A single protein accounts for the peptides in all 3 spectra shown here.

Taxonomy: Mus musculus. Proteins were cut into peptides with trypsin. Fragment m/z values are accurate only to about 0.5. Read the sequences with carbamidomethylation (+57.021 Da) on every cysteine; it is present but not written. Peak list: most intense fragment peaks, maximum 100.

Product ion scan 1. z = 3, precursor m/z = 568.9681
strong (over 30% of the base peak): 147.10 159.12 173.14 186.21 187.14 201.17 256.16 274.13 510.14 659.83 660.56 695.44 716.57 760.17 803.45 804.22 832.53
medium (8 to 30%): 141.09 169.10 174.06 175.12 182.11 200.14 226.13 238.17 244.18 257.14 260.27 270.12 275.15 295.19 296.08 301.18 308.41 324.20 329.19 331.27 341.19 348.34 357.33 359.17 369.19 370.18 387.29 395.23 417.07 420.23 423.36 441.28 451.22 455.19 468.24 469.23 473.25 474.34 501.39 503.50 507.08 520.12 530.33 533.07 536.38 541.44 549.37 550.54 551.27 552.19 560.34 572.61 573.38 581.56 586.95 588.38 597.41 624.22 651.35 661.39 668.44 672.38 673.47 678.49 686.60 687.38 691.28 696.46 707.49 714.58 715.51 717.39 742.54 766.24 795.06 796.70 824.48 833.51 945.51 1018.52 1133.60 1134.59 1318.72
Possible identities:
1) VSSLGKDWHKFCLK	0.99
Annotation:
b3-18: 256.16
imm W: 159.12
b2: 187.14
y12(2+): 760.17
b3: 274.13
y13(2+): 803.45
y10(2+): 659.83
y5: 695.44
y11(2+): 716.57
y6: 832.53
y7(2+): 510.14
y1: 147.10
y8: 1133.60
y3: 420.23
y2: 260.27
y5 13C: 696.46
b2-18: 169.10
y7: 1018.52
y8 13C: 1134.59
y6 13C: 833.51
b4: 387.29
y10: 1318.72
b12-18(2+): 714.58
y5(2+): 348.34

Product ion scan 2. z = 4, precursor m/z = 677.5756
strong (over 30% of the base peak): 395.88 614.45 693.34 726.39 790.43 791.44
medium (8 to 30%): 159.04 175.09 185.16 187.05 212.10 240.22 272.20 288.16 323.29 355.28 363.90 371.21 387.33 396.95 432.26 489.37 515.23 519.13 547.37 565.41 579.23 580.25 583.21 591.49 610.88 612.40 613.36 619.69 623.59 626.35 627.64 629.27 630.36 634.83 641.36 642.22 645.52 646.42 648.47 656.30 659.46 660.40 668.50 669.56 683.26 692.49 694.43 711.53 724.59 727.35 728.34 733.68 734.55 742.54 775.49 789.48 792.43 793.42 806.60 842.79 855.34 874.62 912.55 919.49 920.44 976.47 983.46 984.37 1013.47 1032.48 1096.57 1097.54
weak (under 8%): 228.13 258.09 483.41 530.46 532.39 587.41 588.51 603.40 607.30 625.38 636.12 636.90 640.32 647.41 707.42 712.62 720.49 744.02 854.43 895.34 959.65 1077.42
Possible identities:
1) TSGPPKGPSKASSVTTFTGEPNM[Oxidation]CPR	0.99
Annotation:
y6(2+): 395.88
y6: 790.43
y6 13C: 791.44
y5: 693.34
y2: 272.20
y4: 579.23
y8: 976.47
y3: 432.26
b16(2+): 742.54
y7: 919.49
y5 13C: 694.43
b14(2+): 641.36
y1: 175.09
y7 13C: 920.44
b3-18: 228.13
y9: 1077.42
b20(2+): 959.65
b7-18: 607.30
b7: 625.38

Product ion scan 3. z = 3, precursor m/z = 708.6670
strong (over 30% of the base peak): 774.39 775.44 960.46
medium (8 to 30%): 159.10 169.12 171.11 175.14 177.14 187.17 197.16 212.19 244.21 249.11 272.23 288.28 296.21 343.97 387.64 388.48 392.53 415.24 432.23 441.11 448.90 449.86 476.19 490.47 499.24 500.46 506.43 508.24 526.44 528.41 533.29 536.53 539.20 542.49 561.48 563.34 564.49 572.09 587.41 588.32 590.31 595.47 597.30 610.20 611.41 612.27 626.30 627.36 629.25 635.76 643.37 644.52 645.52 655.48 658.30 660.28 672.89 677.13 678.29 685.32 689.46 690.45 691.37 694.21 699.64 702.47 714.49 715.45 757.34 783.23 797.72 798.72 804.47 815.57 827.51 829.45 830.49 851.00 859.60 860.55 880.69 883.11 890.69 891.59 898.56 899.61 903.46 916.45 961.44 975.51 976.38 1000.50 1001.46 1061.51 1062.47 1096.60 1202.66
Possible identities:
1) GPSKASSVTTFTGEPNMCPR	0.99
Annotation:
y6: 774.39
y8: 960.46
y6 13C: 775.44
y9: 1061.51
y9 13C: 1062.47
y4: 563.34
y7: 903.46
b8: 714.49
y8 13C: 961.44
b10-18: 898.56
y6-17: 757.34
y1: 175.14
b10: 916.45
y3-17: 415.24
a7: 587.41
b19(2+): 975.51
y2: 272.23
y3: 432.23
y11(2+): 655.48
y5-17: 660.28
b6: 528.41
b9: 815.57
y4 13C: 564.49

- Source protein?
  Cysteine-rich protein 2 (Crip2, Q9DCT8).

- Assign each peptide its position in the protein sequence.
  VSSLGKDWHKFCLK (18-31), TSGPPKGPSKASSVTTFTGEPNMCPR (103-128), GPSKASSVTTFTGEPNMCPR (109-128).

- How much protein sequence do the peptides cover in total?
  They cover 19% of the protein, 40 of its 208 residues.